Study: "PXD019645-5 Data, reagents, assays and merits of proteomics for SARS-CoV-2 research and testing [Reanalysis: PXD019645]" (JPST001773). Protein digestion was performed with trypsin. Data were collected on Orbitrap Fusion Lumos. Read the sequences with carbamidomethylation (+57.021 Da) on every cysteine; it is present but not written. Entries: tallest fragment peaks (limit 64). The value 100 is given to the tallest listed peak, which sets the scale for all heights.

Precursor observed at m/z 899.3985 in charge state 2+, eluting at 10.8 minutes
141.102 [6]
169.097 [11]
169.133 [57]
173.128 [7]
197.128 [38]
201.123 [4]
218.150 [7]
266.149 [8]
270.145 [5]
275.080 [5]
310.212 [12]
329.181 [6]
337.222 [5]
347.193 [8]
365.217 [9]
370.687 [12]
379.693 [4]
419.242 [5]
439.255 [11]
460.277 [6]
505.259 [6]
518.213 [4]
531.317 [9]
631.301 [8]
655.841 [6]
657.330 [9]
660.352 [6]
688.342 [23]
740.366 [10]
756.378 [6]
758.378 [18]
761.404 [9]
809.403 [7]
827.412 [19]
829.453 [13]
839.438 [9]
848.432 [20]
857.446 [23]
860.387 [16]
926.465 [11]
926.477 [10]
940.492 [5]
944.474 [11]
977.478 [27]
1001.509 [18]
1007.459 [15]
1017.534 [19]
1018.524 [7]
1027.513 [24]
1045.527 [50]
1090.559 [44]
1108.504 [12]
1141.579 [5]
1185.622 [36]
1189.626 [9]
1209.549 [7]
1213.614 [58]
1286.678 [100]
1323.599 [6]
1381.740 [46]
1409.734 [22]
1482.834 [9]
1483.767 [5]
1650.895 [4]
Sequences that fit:
1. SLNCNTTFGDGPDMLR: 90%
Bonds covered: 8 of 15 | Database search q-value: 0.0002
Explained peaks: a2 173.13 | b2 201.12 | y3 419.24 | y6 688.34 | y8 860.39 | y9 1007.46 | y10 1108.50 | y11 1209.55 | y12 1323.60